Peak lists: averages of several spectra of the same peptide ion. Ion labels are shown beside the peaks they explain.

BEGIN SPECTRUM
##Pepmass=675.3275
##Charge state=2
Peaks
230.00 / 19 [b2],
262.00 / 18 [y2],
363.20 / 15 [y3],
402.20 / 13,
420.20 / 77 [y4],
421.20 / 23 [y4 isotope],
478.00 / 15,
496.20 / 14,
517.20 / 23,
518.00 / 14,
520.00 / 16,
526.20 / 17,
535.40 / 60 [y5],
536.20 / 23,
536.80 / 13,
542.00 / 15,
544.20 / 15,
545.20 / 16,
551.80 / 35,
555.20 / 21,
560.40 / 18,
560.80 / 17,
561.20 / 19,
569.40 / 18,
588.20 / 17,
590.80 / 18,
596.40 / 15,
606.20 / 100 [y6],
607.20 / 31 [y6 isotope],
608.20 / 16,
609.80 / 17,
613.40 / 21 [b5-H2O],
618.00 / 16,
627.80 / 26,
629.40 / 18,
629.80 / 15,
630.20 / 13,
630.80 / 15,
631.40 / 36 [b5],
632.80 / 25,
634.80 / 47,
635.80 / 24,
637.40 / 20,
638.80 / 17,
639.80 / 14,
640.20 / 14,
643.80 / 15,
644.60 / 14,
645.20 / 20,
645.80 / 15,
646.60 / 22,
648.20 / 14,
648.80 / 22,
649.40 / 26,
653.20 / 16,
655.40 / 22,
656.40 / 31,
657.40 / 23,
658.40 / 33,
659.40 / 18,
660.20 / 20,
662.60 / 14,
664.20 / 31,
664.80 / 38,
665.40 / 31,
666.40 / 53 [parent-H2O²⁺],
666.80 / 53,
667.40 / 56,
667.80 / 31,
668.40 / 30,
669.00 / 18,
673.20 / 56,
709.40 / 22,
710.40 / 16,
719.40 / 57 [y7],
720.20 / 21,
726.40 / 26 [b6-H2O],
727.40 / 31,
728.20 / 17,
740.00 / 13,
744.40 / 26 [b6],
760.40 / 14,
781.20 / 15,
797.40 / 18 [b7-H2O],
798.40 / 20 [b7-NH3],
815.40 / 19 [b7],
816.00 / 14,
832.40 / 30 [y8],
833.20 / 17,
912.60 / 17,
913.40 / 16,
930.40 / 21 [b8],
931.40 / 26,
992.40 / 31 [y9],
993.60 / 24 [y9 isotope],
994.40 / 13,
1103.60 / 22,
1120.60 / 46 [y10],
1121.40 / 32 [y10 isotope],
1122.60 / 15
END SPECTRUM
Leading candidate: TQQC[Carbamidomethyl]LLADGTSR - very high, 99%
Modified residues: carbamidomethylation on C4
Intensity explained: 33%
Residues the ladder does not order: T1-Q2, S11-R12

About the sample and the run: Organism of origin: Danio rerio. Which fragmentation method? CID. Fragment tolerance: 0.5 m/z.